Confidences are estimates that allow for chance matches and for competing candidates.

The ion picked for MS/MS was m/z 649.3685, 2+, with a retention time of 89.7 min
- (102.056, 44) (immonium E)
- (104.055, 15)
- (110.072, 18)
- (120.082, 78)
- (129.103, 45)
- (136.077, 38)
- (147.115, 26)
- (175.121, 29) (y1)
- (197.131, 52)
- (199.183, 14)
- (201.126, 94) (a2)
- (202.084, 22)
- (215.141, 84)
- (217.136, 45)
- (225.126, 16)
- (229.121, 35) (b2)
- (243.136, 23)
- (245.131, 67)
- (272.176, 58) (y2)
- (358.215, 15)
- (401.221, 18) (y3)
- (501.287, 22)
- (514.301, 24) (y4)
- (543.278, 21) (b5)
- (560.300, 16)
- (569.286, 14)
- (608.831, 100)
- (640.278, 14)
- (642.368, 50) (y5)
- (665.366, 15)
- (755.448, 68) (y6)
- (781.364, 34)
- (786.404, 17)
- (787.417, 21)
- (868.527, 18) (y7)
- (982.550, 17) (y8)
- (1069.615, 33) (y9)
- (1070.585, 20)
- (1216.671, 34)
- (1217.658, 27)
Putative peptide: DISNLLQIEPR (99%)
PTMs: none
Precursor error: +14.4 ppm
Explained intensity: 36%
From protein: Mitochondrial import receptor subunit TOM34 (TOMM34, Q15785)
Residues: 283-293
Taxon: Homo sapiens
Precursor neutral mass: 1296.722 Da
Termini: one end was not made by the enzyme

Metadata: Source organism: Homo sapiens. The sample: strain: HK-2; material: cells. The peptides result from digestion with trypsin. MS2 spectra: HCD, acquired on Q Exactive.